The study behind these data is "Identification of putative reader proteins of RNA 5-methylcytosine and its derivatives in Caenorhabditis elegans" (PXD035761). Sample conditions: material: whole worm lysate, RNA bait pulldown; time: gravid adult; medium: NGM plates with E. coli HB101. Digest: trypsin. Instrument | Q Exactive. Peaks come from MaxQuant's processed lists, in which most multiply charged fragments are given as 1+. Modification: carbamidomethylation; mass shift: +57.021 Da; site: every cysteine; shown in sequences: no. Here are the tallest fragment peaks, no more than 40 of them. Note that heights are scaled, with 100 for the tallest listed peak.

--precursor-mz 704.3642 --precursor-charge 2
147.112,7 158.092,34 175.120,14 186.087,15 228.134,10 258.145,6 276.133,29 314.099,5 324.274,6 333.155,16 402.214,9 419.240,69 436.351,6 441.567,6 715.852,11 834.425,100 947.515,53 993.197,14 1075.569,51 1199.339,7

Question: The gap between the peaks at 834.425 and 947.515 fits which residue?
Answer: The observed gap, 113.090, agrees with the residue mass of leucine or isoleucine (L/I), 113.084.

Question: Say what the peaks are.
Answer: 158.092 a2; 175.120 y1; 186.087 b2; 276.133 int FQ; 333.155 b3; 402.214 y3-NH3; 419.240 y3; 834.425 y7; 947.515 y8; 1075.569 y9

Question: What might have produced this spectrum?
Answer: {"NAFQLGQMVPFR": "99%"}

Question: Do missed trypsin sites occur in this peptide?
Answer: Zero.

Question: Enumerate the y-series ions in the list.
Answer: y1, y3, y7, y8 and y9.